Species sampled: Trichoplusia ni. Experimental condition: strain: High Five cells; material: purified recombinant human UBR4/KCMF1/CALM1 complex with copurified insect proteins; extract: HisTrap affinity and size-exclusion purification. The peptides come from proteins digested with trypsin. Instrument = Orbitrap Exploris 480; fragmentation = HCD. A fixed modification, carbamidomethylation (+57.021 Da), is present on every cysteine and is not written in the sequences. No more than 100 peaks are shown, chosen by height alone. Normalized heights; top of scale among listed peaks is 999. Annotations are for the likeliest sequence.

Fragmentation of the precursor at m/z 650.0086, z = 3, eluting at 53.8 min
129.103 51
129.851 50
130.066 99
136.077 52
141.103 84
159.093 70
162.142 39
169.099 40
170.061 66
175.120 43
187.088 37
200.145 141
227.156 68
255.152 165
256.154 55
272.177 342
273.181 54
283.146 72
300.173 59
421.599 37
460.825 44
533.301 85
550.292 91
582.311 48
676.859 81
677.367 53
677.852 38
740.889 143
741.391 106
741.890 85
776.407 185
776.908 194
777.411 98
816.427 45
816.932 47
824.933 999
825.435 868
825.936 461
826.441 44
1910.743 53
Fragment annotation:
ion	m/z
y1 +R	175.120
y4 +MYL	582.311
y8^2	533.301
y11^2 +ATD	676.859
y12^2 +Q	740.889
y13^2 +A	776.407
y14^2 +P	824.933
y14^3	550.292
b2 +WL	300.173
y4-NH3^2	283.146
y14-NH3^2	816.427
a2	272.177
internal PA-CO	141.103
internal PA	169.099
Y immonium	136.077
W immonium	159.093
a2 M+1	273.181
y12^2 M+1	741.391
y12^2 M+2	741.890
y13^2 M+1	776.908
y13^2 M+2	777.411
y14-NH3^2 M+1	816.932
y14^2 M+1	825.435
y14^2 M+2	825.936
y14^2 M+3	826.441
Leading candidate: WLPAQATDRDLVMYLR
P(correct): 0.90
Other candidates: none found
Modifications: none
Elemental formula: C88H138N24O24S
Intensity explained: 82%
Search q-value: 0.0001
From protein: Arginine-glutamic acid dipeptide repeats protein (LOC113502148, A0A7E5WF69)
Residues: 49-64
Observed mass: 1947.004 Da
Residues whose order the peaks leave open: W1-L2, A6-D8, R9-V12, M13-L15